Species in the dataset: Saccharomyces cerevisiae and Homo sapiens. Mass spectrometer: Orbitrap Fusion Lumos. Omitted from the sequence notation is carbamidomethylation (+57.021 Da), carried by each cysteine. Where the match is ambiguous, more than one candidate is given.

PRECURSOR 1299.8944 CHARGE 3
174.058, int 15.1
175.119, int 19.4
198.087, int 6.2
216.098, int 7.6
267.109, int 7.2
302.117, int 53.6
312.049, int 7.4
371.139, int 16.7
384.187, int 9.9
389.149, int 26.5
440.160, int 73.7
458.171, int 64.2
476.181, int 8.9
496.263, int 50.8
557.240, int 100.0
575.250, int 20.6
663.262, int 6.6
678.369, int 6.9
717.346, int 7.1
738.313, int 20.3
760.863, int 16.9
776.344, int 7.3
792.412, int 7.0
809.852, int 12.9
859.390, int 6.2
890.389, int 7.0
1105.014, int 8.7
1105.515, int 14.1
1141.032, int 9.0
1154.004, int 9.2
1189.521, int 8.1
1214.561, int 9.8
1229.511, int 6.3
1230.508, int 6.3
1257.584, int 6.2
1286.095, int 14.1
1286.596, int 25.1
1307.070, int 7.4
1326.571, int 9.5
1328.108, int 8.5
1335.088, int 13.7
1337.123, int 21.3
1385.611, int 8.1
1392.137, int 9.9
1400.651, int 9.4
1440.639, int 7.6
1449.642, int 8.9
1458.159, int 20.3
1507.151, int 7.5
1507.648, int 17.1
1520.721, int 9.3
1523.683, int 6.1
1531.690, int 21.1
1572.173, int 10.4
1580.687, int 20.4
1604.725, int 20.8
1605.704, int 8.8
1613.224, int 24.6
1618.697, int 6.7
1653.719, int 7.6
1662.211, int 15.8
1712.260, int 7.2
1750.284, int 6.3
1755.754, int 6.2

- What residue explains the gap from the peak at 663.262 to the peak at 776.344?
  Spacing 113.082 -> leucine or isoleucine (L/I), residue mass 113.084.

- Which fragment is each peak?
  557.240: b5-H2O
458.171: b4-H2O
302.117: b2
496.263: y4
389.149: b3
1286.596: y25-H3PO4++ isotope
1613.224: y30-H3PO4++
575.250: b5
1580.687: y29++
1458.159: y28-H3PO4++
738.313: b6
175.119: y1
1507.648: y28++ isotope
760.863: y14-H3PO4++
371.139: b3-H2O
1662.211: y30++
174.058: b1
1286.095: y25-H3PO4++
1105.515: y21-H3PO4++ isotope
1335.088: y25++
809.852: y14++
1572.173: y29-NH3++
1400.651: y27-H3PO4++
1520.721: y14-H3PO4
1154.004: y21++
1449.642: y27++
476.181: b4
1105.014: y21-H3PO4++
1385.611: y26++
1189.521: y22++
1440.639: y27-H2O++
216.098: QS internal
1507.151: y28++
776.344: y6
717.346: y13-H3PO4++
792.412: y7-H3PO4
890.389: y7
678.369: y6-H3PO4
1618.697: y14
663.262: y5
1230.508: b10 isotope
1229.511: b10
198.087: QS-H2O internal
859.390: y15++
1257.584: y24-H3PO4++

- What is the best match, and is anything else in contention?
  (+42.01)-MQSSVYFDQTGSFASSSDNVVSSTTNTHNIS(+79.97)PSHR 0.98

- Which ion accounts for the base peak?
  Ion: b5-H2O. m/z: 557.240. Corresponds to the first 5 residues (MQSSV), charge 1+ after loss of water.

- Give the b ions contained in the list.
  b1, b2, b3, b4, b5, b6 and b10.